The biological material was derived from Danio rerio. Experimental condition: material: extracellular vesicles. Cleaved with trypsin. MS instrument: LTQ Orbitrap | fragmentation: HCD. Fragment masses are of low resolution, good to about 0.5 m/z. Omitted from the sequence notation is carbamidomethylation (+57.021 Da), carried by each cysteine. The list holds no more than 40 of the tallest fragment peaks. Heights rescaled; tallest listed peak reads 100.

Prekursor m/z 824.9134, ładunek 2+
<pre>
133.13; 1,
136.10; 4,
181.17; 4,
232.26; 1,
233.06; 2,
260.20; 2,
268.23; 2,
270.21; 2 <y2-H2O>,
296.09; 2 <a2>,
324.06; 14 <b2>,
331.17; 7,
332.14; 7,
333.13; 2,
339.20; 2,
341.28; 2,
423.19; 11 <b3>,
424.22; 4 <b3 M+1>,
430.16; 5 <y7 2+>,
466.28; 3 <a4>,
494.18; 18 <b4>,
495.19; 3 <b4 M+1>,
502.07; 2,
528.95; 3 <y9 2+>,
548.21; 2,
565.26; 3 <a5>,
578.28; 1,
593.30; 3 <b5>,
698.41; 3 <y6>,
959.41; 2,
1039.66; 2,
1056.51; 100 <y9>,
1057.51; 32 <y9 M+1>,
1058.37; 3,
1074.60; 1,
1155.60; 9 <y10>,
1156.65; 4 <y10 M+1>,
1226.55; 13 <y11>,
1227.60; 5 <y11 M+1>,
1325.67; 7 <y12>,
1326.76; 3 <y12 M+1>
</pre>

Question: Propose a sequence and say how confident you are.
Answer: YCVAVPTCPAELLR [firm]